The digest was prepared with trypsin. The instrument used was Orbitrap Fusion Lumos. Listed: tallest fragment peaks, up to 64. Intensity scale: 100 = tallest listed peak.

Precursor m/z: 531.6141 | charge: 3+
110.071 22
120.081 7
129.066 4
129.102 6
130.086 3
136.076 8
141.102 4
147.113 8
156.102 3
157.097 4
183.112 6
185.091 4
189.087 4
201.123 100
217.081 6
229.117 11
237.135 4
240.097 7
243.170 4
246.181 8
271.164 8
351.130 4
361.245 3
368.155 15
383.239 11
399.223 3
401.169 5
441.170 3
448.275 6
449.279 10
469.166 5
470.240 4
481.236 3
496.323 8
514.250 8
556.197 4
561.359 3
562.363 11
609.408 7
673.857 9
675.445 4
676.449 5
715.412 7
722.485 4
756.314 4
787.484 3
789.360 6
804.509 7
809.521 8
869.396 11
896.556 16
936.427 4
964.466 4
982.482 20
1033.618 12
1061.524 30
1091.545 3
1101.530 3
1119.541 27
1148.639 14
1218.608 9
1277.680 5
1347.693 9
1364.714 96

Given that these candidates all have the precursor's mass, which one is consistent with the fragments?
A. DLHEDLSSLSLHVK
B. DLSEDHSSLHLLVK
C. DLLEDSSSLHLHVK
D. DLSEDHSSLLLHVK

Result: D, DLSEDHSSLLLHVK.

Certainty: secure
Peak assignments: 201.123 a_2+, 1364.714 y_12+, 110.071 H immonium, 896.556 y_8+, 1148.639 y_10+, 1033.618 y_9+, 383.239 y_3+, 229.117 b_2+, 673.857 y_12-H2O++, 1347.693 y_12-NH3+, 246.181 y_2+, 809.521 y_7+, 147.113 y_1+, 496.323 y_4+, 609.408 y_5+, 217.081 internal SE, 129.102 y_1-H2O+, 469.166 internal SEDH, 1277.680 y_11+, 237.135 internal HV, 722.485 y_6+, 189.087 internal SE-CO, 130.086 y_1-NH3+